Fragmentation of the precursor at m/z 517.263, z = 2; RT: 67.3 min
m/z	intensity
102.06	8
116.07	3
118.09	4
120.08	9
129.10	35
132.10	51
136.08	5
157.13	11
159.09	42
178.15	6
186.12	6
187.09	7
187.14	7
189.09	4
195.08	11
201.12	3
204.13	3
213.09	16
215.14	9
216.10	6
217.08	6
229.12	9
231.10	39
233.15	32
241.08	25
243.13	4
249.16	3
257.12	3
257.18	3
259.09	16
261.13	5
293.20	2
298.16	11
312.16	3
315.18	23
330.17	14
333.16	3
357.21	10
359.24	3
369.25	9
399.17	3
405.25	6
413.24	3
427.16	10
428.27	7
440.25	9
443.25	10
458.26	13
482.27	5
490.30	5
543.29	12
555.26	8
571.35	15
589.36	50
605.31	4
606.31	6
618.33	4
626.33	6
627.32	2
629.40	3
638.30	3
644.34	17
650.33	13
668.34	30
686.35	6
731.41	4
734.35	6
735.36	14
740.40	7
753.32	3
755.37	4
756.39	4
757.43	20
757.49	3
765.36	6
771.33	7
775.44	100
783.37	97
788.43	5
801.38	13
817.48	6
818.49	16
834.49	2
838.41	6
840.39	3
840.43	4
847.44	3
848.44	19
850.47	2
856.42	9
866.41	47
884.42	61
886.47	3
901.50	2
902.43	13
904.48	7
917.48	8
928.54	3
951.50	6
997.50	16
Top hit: EEWKLDTL
How sure: 0.99
Runners-up: none close
Modified residues: none
Chemical formula: C47H72N10O16
Neutral mass: 1032.511 Da
Ion assignments:
ion	m/z
a1	102.06
y1	132.10
imm W	159.09
int(DT-CO)	189.09
int(LD-CO)	201.12
y2-H2O	215.14
int(DT)	217.08
int(LD)	229.12
a2	231.10
y2	233.15
b2-H2O	241.08
b2	259.09
int(WK)	315.18
y3-H2O	330.17
int(KLD)	357.21
b3-H2O	427.16
int(WKL)	428.27
y4-H2O	443.25
int(KLDT)	458.26
int(WKLD)	543.29
b4-H2O	555.26
y5-H2O	571.35
y5	589.36
b5-H2O	668.34
b5	686.35
y6-H2O	757.43
y6	775.44
b6-H2O	783.37
b6	801.38
b7-H2O	884.42
y7-H2O	886.47
b7	902.43
y7	904.48
Likely interfering peptide: ALLEMDARL [z=2] - y3 359.24, y5 605.31, y6 734.35, y7 847.44

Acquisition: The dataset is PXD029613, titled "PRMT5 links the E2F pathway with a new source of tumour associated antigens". Organism(s): Homo sapiens. The sample: strain: HCT116; material: colon cancer cells. The experiment did not involve protease digestion of the sample. Which instrument? Orbitrap Fusion Lumos.